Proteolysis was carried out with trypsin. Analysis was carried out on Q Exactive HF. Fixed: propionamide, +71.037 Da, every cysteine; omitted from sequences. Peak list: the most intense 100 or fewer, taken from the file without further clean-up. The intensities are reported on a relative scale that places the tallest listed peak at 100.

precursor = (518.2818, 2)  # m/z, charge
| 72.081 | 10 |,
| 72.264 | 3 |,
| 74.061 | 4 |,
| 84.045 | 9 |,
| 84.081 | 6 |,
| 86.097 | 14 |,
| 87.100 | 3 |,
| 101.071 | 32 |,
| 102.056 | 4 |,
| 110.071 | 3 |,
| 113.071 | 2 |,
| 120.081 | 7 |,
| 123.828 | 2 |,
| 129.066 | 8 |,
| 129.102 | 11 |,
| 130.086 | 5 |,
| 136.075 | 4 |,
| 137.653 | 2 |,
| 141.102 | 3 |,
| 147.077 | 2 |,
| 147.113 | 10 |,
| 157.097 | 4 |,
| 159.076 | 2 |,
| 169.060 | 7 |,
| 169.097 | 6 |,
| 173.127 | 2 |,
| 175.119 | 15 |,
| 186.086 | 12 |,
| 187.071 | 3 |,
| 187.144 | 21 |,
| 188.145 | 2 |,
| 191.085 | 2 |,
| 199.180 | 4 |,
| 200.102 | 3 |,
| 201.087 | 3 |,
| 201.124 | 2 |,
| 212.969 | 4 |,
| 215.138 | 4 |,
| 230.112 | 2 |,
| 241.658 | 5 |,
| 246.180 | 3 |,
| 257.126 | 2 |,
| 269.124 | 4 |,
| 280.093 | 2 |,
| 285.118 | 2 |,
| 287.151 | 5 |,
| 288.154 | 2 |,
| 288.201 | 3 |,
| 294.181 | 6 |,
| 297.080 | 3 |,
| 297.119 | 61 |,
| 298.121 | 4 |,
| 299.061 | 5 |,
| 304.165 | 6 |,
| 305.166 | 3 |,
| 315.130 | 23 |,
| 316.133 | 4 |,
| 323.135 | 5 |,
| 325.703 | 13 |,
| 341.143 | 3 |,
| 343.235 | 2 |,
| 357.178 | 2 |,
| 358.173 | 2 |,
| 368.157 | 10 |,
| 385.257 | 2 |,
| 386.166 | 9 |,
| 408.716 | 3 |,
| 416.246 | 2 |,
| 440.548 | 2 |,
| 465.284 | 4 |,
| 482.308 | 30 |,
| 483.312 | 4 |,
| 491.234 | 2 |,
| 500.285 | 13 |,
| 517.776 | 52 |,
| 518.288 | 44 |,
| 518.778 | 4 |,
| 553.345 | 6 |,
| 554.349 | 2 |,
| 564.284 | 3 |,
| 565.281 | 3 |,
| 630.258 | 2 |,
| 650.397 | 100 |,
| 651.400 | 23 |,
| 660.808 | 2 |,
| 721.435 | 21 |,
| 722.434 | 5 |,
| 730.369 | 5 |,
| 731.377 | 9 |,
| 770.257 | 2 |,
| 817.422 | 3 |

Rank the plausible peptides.
1. EGQAPAPPIR: confident, 99%

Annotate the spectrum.
175.119  y1
288.201  y2
385.257  y3
482.308  y4
553.345  y5
650.397  y6
325.703  y6²⁺
721.435  y7
187.071  b2
315.130  b3
386.166  b4
465.284  y4-NH3
169.060  b2-H2O
297.119  b3-H2O
368.157  b4-H2O
102.056  a1
159.076  a2
358.173  a4
141.102  int(AP-CO)
169.097  int(AP)
186.086  int(GQ)
200.102  int(QA)
257.126  int(GQA)
84.045  E-H2O immonium
86.097  L/I immonium
101.071  Q immonium
87.100  L/I immonium iso1
298.121  b3-H2O iso1
316.133  b3 iso1
483.312  y4 iso1
554.349  y5 iso1
651.400  y6 iso1
722.434  y7 iso1

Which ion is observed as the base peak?
The peak at m/z 650.397 is y6: the last 6 residues (PAPPIR), charge 1+.

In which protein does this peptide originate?
Scinderin (SCIN, Q28046), residues 502 to 511.